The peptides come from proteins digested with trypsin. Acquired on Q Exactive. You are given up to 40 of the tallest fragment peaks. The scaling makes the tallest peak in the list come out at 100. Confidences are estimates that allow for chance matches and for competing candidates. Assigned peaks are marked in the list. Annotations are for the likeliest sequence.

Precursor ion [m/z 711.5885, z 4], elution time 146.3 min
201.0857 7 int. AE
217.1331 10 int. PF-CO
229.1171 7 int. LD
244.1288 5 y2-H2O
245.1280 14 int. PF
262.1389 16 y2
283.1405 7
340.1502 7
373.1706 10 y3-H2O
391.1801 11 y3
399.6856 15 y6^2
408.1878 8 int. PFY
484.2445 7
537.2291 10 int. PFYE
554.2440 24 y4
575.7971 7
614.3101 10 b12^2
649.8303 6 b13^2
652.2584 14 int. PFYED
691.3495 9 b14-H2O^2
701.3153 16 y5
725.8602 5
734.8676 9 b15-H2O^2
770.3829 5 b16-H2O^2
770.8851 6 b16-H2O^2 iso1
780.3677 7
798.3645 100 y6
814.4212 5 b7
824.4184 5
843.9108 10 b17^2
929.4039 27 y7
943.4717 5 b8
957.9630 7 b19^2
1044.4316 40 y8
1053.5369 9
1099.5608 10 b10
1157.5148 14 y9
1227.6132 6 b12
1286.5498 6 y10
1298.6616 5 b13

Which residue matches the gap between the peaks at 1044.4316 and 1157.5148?
The spacing comes out at 113.0832. That corresponds to leucine or isoleucine (L/I), residue mass 113.0841.

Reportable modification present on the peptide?
No, there is none to report.

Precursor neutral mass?
First m/z − 1.00728, then × 4: 2842.325 Da.

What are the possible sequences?
VDDKDKIEGVGAATSAELDMPFYEDK (prob. 99%)